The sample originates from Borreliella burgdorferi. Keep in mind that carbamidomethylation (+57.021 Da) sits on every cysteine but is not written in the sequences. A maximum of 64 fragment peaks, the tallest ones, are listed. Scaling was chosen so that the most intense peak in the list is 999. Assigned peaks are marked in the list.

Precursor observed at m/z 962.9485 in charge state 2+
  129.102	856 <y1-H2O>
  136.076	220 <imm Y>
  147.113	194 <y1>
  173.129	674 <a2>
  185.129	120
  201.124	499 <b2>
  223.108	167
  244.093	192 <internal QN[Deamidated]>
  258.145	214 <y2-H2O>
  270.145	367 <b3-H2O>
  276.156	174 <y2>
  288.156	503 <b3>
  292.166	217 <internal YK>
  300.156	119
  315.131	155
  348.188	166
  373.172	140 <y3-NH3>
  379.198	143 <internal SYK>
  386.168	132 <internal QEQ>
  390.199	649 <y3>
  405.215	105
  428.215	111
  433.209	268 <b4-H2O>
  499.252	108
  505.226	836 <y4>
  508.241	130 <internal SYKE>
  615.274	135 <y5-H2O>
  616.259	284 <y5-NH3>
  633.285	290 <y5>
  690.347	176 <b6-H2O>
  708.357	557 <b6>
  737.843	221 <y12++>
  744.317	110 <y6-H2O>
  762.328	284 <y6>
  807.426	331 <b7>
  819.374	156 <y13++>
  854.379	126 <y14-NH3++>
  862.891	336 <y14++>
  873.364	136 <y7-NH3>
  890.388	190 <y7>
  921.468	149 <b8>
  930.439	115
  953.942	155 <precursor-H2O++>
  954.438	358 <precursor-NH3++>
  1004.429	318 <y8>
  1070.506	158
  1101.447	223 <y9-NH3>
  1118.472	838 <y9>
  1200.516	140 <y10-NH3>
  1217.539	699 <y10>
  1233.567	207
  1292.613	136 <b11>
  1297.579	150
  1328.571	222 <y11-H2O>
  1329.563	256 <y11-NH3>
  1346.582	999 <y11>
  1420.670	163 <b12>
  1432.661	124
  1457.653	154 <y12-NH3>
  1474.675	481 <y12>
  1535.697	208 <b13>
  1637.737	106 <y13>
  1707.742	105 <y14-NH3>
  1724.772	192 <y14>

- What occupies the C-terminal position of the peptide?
  Residue: lysine (K).

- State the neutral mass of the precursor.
  1923.882 Da, the result of (m/z minus 1.00728) times 2.

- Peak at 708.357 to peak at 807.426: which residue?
  The two peaks differ by 99.069; this matches valine (V), residue mass 99.068.

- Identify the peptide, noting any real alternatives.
  SISYKEVNNQEQN[Deamidated]NEK
Match probability: 99%

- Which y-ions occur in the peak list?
  y1, y2, y3, y4, y5, y6, y7, y8, y9, y10, y11, y12, y13 and y14.

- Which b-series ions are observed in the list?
  b2, b3, b6, b7, b8, b11, b12 and b13.